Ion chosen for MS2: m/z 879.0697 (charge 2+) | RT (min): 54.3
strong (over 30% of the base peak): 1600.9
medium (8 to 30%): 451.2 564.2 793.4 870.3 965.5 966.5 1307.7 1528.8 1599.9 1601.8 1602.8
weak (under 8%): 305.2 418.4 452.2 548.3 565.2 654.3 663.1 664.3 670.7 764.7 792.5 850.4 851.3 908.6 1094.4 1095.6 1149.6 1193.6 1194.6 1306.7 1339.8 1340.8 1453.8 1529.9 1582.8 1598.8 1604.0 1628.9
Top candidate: (tmtpro)-LK(tmtpro)DEVLK(tmtpro) (0.99)
Formula: C62[13C]21H144N12[15N]6O21 | Theoretical neutral mass: 1756.1280 Da | Backbone bonds with an ion: 6 of 6 | Stretches of unproven order: none
Peak annotations: 965.5 is b3; 870.3 is precursor-H2O(2+); 564.2 is y2; 966.5 is b3 isotope; 451.2 is y1; 792.5 is y4; 1306.7 is b6; 663.1 is y3; 1094.4 is b4; 850.4 is b2; 1339.8 is y6; 565.2 is y2 isotope; 1193.6 is b5; 1095.6 is b4 isotope; 418.4 is b1

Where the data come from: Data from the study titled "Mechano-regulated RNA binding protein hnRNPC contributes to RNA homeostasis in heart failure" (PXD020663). Origin (species): Homo sapiens. Peptides were generated by digestion with trypsin. Mass spectrometer: Orbitrap Fusion Lumos. Fragmentation method: CID. Fragments were measured at unit resolution, so match them within 0.5 m/z.